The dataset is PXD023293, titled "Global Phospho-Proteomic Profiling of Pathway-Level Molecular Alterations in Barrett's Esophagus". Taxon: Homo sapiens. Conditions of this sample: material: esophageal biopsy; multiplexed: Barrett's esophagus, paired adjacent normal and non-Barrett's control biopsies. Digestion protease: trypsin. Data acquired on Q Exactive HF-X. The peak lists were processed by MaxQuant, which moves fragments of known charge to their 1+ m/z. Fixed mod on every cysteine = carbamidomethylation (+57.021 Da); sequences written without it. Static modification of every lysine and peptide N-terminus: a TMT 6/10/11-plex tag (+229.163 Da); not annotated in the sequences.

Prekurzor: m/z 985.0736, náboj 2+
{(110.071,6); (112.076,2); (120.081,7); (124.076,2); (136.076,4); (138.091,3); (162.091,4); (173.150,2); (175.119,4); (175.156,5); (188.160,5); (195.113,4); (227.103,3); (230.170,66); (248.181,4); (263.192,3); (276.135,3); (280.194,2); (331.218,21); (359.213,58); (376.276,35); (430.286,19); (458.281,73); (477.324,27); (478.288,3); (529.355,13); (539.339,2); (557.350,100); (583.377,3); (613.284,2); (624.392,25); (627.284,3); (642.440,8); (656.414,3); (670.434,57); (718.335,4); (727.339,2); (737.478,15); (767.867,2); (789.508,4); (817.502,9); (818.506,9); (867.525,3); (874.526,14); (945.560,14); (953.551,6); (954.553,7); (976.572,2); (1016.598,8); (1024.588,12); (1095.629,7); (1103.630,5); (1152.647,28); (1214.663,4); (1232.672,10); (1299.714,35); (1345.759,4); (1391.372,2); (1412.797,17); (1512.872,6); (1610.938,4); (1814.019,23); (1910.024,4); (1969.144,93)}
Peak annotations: 376.276 y1; 477.324 y2; 624.392 y3; 737.478 y4; 953.551 y6; 1024.588 y7; 1095.629 y8; 1152.647 y9; 1299.714 y10; 1412.797 y11; 1610.938 y13; 359.213 b1; 458.281 b2; 557.350 b3; 670.434 b4; 817.502 b5; 874.526 b6; 945.560 b7; 1016.598 b8; 1103.630 b9; 1232.672 b10; 1345.759 b11; 539.339 b3-H2O; 1214.663 b10-H2O; 331.218 a1; 430.286 a2; 529.355 a3; 642.440 a4; 789.508 a5; 1969.144 prec; 276.135 int(FGA); 120.081 immonium F; 230.170 whole tag; 818.506 b5 M+1; 954.553 y6 M+1
Suggested sequence: EVVIFGAASELFTK
Confidence: very strong, 99%
Share of listed intensity explained: 88%; Bonds covered: 13 of 13; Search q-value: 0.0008; Protein match: Hydroxymethylglutaryl-CoA lyase, mitochondrial (HMGCL, P35914); Organism: Homo sapiens; Residues the ladder does not order: none